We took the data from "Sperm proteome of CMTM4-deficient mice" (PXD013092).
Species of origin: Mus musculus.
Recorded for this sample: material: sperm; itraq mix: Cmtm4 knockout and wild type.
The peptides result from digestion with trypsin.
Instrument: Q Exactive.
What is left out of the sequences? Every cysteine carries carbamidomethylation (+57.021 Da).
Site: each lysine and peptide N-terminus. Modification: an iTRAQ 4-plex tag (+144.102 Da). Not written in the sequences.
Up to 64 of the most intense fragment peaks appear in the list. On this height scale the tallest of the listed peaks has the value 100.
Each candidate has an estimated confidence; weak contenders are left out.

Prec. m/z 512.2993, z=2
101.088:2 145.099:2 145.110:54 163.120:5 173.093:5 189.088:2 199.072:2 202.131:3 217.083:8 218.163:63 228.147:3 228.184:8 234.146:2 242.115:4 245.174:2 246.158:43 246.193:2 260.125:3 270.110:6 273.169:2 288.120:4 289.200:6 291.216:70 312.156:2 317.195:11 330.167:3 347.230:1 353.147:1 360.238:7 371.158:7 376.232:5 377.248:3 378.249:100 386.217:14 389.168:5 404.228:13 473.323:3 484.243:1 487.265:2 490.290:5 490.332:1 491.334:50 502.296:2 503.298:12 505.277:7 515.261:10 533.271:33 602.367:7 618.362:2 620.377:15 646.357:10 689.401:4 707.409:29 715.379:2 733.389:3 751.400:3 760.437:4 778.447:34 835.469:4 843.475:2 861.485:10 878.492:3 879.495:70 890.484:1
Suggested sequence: TASELSK (confidence 0.99)
Mods: only the fixed ones
Formula: C38[13C]6H78N10[15N]2O15
Precursor mass error: -1.1 ppm
Share of listed intensity explained: 80%
Bond coverage: 6 of 6
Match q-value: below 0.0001
Interpreted peaks:
145.110	intact tag
189.088	internal SE-CO
199.072	internal SE-H2O
217.083	internal SE
218.163	a1
246.158	b1
270.110	internal ASE-H2O
288.120	internal ASE
289.200	a2
291.216	y1
312.156	internal SEL-H2O
317.195	b2
330.167	internal SEL
360.238	y2-H2O
376.232	a3
378.249	y2
386.217	b3-H2O
404.228	b3
473.323	y3-H2O
491.334	y3
503.298	p-H2O^2
505.277	a4
515.261	b4-H2O
533.271	b4
602.367	y4-H2O
618.362	a5
620.377	y4
646.357	b5
689.401	y5-H2O
707.409	y5
715.379	b6-H2O
733.389	b6
760.437	y6-H2O
778.447	y6